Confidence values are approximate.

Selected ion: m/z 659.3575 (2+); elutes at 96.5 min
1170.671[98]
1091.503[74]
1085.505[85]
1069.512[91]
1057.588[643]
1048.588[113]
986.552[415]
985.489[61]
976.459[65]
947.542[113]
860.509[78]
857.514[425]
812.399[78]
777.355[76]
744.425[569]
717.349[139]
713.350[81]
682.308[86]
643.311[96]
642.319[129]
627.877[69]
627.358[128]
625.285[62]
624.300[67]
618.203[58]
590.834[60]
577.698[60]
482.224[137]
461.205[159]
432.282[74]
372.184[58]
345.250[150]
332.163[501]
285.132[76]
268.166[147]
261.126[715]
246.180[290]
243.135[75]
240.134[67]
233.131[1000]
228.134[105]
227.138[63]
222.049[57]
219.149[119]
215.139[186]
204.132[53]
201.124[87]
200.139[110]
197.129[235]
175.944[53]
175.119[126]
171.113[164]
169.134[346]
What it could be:
  M(ox)LAELGENVVVK - high
Monoisotopic mass: 1316.7010 Da; Mass error: -0.4 ppm; Share of listed intensity explained: 64%; Protein: Probable transaldolase (tal, O66520); Position in protein: 72-83; Organism: Aquifex aeolicus; Precursor neutral mass: 1316.700 Da; Order taken from the database: G6-V9, V11-K12
Fragment matches:
a(2)	233.131
b(2)	261.126
y(10)	1057.588
y(7)	744.425
b(3)	332.163
y(8)	857.514
y(9)	986.552
y(2)	246.180
b(2)-CH4SO	197.129
int EL-CO	215.139
int LG	171.113
b(4)	461.205
y(3)	345.250
b(3)-CH4SO	268.166
prec-CH4SO(2+)	627.358
y(11)	1170.671
int EL	243.135

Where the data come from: The sample was taken from Aquifex aeolicus. Sample details: strain: VF5; material: cells; medium: SME mineral medium with thiosulfate under H2/CO2; time: late exponential phase; extract: total protein extract (5% SDS), S-Trap digestion. The digest was prepared with trypsin. Run on Q Exactive, fragmented with HCD.